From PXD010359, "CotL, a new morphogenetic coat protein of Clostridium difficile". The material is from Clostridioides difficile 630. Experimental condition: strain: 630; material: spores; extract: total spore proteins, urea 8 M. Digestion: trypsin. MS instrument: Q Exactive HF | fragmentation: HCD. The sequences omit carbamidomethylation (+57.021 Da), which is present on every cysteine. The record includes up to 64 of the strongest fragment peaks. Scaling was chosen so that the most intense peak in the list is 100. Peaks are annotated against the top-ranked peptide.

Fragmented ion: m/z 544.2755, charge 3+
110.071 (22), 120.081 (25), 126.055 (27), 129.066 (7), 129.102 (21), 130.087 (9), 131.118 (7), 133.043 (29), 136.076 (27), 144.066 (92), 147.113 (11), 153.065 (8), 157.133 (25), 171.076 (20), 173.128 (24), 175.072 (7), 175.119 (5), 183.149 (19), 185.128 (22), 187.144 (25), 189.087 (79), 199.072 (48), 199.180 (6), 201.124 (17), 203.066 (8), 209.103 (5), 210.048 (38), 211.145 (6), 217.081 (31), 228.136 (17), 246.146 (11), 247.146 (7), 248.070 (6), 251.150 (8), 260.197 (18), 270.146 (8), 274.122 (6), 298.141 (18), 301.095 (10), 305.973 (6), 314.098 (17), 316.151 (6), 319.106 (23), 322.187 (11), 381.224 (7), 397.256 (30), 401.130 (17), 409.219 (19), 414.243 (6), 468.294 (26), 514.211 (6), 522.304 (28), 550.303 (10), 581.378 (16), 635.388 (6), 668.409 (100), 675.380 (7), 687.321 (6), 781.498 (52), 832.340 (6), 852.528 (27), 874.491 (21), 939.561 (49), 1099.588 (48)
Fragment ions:
110.07	Imm-H
129.10	y1-H2O
130.09	y1-NH3
133.04	Imm-C(cam)
147.11	y1
157.13	internal AI-CO
173.13	internal SI-CO
175.07	internal DS-CO
185.13	internal AI
189.09	a2
199.07	b2-H2O
201.12	internal SI
203.07	internal DS
209.10	internal AH
217.08	b2
248.07	internal CS
251.15	internal HL
260.20	y2
274.12	internal IC
298.14	internal DSI-H2O
301.10	internal CSA-H2O
314.10	b3-H2O
316.15	internal DSI
319.11	internal CSA
322.19	internal LAH
397.26	y3
401.13	b4-H2O
409.22	internal SLAH
468.29	y4
514.21	b5-H2O
550.30	y10^2
581.38	y5
668.41	y6
781.50	y7
852.53	y8
939.56	y9
1099.59	y10
Proposed sequence: DTDSICSAISLAHLK (confidence 99%)
Modified residues: only the fixed ones | Calculated monoisotopic mass: 1629.8032 Da | Precursor error: +0.9 ppm | Matched intensity: 66% | From protein: inorganic diphosphatase (ppaC, Q18D73) | Protein's organism: Clostridioides difficile | Cleavage: one end was not made by the enzyme | Order taken from the database: D1-T2, D3-I5